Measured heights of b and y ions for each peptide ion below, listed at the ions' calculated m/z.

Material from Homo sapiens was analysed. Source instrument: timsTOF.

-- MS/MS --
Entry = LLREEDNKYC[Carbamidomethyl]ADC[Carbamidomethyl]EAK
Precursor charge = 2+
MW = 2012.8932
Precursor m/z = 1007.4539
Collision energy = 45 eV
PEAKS
(622.250,9999) = y5+, (756.389,4921) = b6+, (853.318,5546) = y7+, (1016.381,4218) = y8+, (1144.476,4531) = y9+

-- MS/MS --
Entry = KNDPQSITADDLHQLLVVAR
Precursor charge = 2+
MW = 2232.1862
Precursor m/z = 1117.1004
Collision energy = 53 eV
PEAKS
(358.172,9999) = b3+, (444.293,7172) = y4+, (583.283,3479) = b5+, (670.315,6738) = b6+, (783.400,4021) = b7+, (798.520,2934) = y7+, (884.447,7826) = b8+, (955.484,5107) = b9+,
(1070.511,6523) = b10+, (1163.690,978) = y10+, (1185.538,978) = b11+, (1349.754,5541) = y12+

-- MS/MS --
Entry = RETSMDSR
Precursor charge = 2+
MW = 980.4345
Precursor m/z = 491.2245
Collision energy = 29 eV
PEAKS
(262.151,775) = y2+, (474.231,4572) = b4+, (508.218,4572) = y4+, (605.271,4108) = b5+, (696.298,5195) = y6+, (720.298,9999) = b6+

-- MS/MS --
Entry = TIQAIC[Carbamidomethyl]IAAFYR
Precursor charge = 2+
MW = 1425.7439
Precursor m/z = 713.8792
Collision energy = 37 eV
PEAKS
(343.198,8793) = b3+, (414.235,9999) = b4+, (627.325,6376) = y5+, (740.409,7758) = y6+, (900.440,3447) = y7+, (1013.524,9999) = y8+, (1084.561,7929) = y9+, (1212.619,6205) = y10+

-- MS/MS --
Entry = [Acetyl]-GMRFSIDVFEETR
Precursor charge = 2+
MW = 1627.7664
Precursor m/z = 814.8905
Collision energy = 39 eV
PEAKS
(387.181,6547) = b3+, (534.249,2318) = b4+, (534.252,2590) = y4+, (849.392,3591) = b7+, (1095.529,4318) = b9+, (1095.532,9999) = y9+, (1242.600,1772) = y10+

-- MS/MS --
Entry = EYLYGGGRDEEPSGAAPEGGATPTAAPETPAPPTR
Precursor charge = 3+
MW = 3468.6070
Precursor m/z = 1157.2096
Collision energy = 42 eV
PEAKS
(470.272,4665) = y4+, (638.362,3999) = y6+, (653.344,9999) = y13++, (909.455,7807) = y19++, (965.505,1904) = y9+, (1140.496,4284) = b10+, (1305.680,9047) = y13+, (1500.678,857) = b31++

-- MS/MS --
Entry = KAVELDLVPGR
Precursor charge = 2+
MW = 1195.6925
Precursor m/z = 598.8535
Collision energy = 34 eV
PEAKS
(299.208,3842) = b3+, (329.193,4790) = y3+, (428.250,4262) = b4+, (428.262,6157) = y4+, (541.334,8734) = b5+, (541.346,8896) = y5+, (656.361,7260) = b6+, (656.373,9999) = y6+,
(769.445,1000) = b7+, (769.457,4211) = y7+, (868.514,2527) = b8+, (898.499,4895) = y8+, (997.568,2527) = y9+, (1022.588,1053) = b10+, (1068.605,2842) = y10+

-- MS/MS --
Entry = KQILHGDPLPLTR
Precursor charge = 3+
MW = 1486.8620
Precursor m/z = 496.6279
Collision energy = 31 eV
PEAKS
(339.208,3200) = b6++, (370.245,400) = b3+, (389.251,800) = y3+, (396.722,2566) = b7++, (483.329,2300) = b4+, (486.303,9999) = y4+, (503.277,2600) = y9++, (599.388,1566) = y5+,
(620.388,2199) = b5+, (677.409,2367) = b6+, (696.440,1666) = y6+, (792.436,2267) = b7+, (868.489,2800) = y8+, (889.489,2099) = b8+

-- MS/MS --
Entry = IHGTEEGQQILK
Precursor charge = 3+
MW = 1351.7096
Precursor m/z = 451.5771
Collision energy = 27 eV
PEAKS
(308.172,2605) = b3+, (373.281,2707) = y3+, (409.219,4062) = b4+, (501.340,7914) = y4+, (538.262,6562) = b5+, (629.398,3437) = y5+, (667.305,4375) = b6+, (686.420,6562) = y6+,
(724.326,6147) = b7+, (815.462,937) = y7+, (852.385,9999) = b8+

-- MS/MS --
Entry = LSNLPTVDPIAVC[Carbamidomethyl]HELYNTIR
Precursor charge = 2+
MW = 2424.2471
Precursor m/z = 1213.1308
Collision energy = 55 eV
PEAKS
(315.166,9999) = b3+, (503.294,2878) = y4+, (666.357,2829) = y5+, (725.419,1085) = b7+, (779.441,2311) = y6+, (840.446,2546) = b8+, (1050.583,613) = b10+

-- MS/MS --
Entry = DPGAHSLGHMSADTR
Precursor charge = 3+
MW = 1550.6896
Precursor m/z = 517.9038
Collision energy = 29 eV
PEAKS
(409.185,8837) = y7++, (436.704,890) = b9++, (437.695,6576) = y8++, (462.231,3698) = y4+, (549.263,3152) = y5+, (581.259,5546) = b12++, (606.283,3425) = y11++, (641.802,1644) = y12++,
(670.312,6440) = y13++, (680.303,4589) = y6+, (735.342,9999) = b8+, (872.401,4931) = b9+, (874.384,3012) = y8+

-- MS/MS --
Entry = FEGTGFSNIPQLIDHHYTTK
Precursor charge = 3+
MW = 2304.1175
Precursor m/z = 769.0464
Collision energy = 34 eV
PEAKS
(334.140,3801) = b3+, (435.187,4343) = b4+, (628.325,2761) = y10++, (649.330,3393) = y5+, (676.852,3664) = y11++, (733.394,2851) = y12++, (790.415,3122) = y13++, (833.931,2353) = y14++,
(907.465,2036) = y15++, (935.976,2624) = y16++, (986.500,9999) = y17++, (1014.500,3213) = y8+, (1015.010,3166) = y18++, (1127.584,905) = y9+, (1178.548,2671) = b11+, (1352.696,1810) = y11+

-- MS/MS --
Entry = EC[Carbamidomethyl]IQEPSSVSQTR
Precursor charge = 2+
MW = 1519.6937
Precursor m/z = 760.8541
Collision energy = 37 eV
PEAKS
(290.081,1655) = b2+, (403.165,9999) = b3+, (404.225,8847) = y3+, (491.257,5180) = y4+, (531.223,4172) = b4+, (660.266,8559) = b5+, (677.358,3381) = y6+, (861.442,4604) = y8+,
(990.485,9638) = y9+, (1030.451,2590) = b9+, (1118.544,6620) = y10+, (1231.628,5034) = y11+